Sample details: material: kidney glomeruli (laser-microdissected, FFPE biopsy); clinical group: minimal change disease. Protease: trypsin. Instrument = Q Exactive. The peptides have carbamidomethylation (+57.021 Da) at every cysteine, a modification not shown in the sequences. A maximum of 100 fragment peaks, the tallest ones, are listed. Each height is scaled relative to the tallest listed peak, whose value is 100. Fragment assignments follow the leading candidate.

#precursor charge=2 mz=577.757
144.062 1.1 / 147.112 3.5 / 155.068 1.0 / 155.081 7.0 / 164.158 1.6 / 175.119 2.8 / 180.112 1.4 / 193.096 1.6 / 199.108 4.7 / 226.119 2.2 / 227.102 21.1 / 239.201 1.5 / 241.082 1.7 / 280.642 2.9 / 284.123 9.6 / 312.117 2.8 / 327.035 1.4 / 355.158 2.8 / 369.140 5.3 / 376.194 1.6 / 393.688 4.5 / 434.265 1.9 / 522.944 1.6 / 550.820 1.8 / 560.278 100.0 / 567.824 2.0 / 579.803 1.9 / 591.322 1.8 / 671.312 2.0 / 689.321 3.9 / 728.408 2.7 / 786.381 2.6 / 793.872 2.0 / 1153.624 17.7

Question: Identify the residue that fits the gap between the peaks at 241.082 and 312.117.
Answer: A difference of 71.035 is observed; it matches alanine (A), residue mass 71.037.

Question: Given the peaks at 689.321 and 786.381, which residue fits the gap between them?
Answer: The match is proline (P): gap 97.060, residue mass 97.053.

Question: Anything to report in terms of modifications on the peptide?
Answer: Yes. To be listed: cyclisation to pyroglutamate on the N-terminus.

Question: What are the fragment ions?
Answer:
GP internal: 155.081
y1: 175.119
PE-CO internal: 199.108
AGP internal: 226.119
PE internal: 227.102
b2: 241.082
y6^2: 280.642
a3: 284.123
b3: 312.117
EAGP internal: 355.158
b4: 369.140
y4: 376.194
y8^2: 393.688
y6: 560.278
y7-H2O: 671.312
y7: 689.321
y8: 786.381

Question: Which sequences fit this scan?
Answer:
1) [Gln->pyro-Glu]-QEAGPEPSGSGR (secure, 99%)

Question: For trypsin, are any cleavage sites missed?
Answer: No site was missed.

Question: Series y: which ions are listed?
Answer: y1, y4, y6, y7 and y8.